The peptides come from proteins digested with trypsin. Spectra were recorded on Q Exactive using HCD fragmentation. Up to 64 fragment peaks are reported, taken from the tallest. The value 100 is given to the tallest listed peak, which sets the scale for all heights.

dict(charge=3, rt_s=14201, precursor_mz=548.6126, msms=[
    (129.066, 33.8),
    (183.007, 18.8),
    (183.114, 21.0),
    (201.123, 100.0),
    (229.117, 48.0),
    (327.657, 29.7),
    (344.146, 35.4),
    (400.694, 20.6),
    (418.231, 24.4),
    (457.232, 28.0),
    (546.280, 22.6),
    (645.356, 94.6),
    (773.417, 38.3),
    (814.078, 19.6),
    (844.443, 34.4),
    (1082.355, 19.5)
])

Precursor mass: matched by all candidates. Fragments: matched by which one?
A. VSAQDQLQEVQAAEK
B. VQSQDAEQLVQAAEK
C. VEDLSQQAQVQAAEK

C

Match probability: 99%
Ions assigned: y4 (418.23); y5 +Q (546.28); y6 +V (645.36); y7 +Q (773.42); y8 +A (844.44); b2 +VE (229.12); b3 +D (344.15); b4 +L (457.23); a2 (201.12)